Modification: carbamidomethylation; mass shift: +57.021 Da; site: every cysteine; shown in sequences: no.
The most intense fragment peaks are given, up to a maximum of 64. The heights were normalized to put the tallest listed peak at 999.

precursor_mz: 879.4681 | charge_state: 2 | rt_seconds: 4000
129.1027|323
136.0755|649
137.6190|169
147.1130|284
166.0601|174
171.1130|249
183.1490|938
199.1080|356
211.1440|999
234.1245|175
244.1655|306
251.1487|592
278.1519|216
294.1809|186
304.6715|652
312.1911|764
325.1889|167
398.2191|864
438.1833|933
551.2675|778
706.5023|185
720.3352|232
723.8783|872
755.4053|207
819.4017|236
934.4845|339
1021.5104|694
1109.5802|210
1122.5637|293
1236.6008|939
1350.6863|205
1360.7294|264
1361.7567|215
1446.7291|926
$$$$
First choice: IPTPLNTSGVQVICMK, probability 99%
Molecular formula: C76H132N20O23S2; Theoretical neutral mass: 1756.9216 Da; Precursor error: +0.0 ppm; Intensity explained: 66%; Bond coverage: 10 of 15; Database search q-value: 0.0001; Protein: AP-2 complex subunit mu (AP2M1, Q96CW1); Position in protein: 324-339; Protein's organism: Homo sapiens; Residues whose order the peaks leave open: I1-P2, P4-L5, G9-V12
Peak annotations: b(2) at 211.14, y(11) at 1236.60, a(2) at 183.15, y(3) at 438.18, y(13) at 1446.73, y(13)++ at 723.88, y(4) at 551.27, b(3) at 312.19, y(9) at 1021.51, int PT at 199.11, y(8) at 934.48, y(1)-H2O at 129.10, y(10) at 1122.56, y(1) at 147.11, int PT-CO at 171.11, y(2) at 278.15, b(3)-H2O at 294.18, int PLN at 325.19

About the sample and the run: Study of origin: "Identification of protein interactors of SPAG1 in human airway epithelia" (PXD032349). The analysed material came from Homo sapiens. Protease used: trypsin. Which instrument and fragmentation? Q Exactive HF and HCD.